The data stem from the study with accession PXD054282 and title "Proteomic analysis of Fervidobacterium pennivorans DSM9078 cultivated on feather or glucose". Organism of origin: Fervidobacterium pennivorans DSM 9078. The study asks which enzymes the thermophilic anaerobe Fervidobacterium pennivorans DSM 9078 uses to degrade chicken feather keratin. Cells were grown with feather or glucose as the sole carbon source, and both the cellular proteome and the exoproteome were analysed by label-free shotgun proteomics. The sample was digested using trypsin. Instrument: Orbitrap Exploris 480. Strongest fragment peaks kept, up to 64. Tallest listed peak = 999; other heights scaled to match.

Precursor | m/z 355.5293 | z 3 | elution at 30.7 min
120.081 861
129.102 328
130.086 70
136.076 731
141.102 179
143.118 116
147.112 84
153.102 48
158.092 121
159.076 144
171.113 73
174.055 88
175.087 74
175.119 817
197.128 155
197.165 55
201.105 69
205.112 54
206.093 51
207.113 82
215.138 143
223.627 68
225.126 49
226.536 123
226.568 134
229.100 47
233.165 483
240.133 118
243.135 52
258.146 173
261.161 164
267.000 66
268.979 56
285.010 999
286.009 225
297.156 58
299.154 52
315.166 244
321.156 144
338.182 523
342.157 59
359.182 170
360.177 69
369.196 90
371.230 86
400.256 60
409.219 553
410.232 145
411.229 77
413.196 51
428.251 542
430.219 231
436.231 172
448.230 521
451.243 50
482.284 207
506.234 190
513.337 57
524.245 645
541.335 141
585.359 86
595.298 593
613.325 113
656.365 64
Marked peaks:
y1: 175.119
y2: 338.182
y3: 409.219
y3++: 205.112
y4: 524.245
b2: 258.146
b3: 371.230
b4: 428.251
b5: 541.335
b6: 656.365
y1-NH3: 158.092
y2-NH3: 321.156
y4-H2O: 506.234
b2-H2O: 240.133
b4-NH3: 411.229
a4: 400.256
a5: 513.337
imm. Y: 136.076
Call: KEIGLDAYR
Match confidence: almost certain
Elemental formula: C47H77N13O15; Calculated monoisotopic mass: 1063.5662 Da; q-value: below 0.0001; Taxon: Fervidobacterium pennivorans; Precursor neutral mass: 1063.566 Da; Order taken from the database: K1-E2